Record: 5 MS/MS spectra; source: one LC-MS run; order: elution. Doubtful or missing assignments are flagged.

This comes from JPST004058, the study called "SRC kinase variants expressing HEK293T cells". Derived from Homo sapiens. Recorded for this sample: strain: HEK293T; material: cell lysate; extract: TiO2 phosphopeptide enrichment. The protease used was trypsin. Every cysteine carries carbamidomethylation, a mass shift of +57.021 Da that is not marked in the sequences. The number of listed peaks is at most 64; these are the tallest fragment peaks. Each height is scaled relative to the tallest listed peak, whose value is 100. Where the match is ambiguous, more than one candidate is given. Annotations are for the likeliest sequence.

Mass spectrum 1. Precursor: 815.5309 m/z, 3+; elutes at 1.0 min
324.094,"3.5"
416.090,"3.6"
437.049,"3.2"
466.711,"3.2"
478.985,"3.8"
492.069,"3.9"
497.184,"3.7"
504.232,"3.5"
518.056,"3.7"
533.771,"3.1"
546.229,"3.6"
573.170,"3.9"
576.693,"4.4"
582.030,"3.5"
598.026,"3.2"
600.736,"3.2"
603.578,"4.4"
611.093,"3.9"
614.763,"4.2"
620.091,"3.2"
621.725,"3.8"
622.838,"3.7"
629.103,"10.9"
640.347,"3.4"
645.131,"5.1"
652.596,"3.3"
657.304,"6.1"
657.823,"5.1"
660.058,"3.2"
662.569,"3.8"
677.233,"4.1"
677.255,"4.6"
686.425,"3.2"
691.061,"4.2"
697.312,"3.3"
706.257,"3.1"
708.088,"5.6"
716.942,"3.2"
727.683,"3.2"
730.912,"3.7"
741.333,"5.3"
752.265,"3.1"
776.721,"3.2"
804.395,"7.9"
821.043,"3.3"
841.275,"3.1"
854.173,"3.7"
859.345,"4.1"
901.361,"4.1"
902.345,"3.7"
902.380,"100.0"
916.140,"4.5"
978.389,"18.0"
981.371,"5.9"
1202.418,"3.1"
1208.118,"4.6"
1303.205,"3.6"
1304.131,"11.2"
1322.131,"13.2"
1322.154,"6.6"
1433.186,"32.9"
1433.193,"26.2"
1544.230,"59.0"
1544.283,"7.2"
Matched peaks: -
Peptide: unknown

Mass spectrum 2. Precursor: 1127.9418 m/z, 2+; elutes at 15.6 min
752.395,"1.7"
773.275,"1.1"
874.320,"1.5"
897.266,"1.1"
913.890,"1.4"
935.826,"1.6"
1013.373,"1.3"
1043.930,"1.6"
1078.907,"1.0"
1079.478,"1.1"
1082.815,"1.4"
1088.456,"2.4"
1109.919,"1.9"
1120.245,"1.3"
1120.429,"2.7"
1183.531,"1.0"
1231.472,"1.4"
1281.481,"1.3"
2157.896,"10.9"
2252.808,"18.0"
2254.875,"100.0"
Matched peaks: -
Peptide: unidentified

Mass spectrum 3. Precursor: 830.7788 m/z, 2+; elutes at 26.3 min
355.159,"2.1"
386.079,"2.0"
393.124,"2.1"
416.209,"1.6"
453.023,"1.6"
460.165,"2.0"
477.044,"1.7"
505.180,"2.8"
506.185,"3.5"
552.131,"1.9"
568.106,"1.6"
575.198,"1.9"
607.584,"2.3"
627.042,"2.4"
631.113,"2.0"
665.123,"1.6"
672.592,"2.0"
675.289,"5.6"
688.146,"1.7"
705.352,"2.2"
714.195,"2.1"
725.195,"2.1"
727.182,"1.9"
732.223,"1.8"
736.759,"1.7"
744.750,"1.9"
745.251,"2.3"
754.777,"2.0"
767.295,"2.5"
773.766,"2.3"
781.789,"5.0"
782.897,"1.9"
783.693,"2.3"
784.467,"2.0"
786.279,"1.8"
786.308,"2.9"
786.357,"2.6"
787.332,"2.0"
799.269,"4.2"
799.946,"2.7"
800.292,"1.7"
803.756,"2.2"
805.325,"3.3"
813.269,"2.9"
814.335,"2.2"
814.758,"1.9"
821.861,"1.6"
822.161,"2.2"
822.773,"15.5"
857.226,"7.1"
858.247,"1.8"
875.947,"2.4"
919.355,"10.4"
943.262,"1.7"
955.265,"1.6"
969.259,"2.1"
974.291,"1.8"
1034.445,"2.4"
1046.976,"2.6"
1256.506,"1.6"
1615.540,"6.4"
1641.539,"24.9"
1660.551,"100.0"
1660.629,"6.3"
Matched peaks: -
Peptide: unidentified

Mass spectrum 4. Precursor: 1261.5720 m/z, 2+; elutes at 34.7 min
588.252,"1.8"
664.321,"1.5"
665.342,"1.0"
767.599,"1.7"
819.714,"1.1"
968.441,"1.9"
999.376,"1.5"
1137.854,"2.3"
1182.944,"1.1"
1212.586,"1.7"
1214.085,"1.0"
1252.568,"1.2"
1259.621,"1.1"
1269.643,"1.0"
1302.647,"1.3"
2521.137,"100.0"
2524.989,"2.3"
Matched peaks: -
Peptide: not identified

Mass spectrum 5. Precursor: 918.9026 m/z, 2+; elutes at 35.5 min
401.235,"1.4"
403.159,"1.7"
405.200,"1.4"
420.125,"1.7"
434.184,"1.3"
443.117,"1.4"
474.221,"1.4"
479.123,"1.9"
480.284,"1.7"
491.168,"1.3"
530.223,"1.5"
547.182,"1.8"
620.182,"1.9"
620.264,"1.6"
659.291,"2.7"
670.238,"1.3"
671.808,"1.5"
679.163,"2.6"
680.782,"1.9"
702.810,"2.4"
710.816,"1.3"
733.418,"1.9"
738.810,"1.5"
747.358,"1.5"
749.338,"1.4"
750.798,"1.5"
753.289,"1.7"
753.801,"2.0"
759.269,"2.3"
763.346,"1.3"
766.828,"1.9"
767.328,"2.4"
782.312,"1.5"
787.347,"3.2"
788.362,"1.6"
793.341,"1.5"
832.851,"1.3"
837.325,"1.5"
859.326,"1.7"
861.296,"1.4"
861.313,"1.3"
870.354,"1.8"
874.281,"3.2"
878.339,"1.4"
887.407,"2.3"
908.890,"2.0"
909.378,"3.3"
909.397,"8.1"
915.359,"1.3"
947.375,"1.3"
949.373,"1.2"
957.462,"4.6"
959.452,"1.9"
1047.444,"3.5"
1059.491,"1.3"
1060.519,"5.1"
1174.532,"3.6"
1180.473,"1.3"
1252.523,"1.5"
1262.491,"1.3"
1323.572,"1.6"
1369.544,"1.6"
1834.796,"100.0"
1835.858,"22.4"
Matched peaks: -
Peptide: no reliable match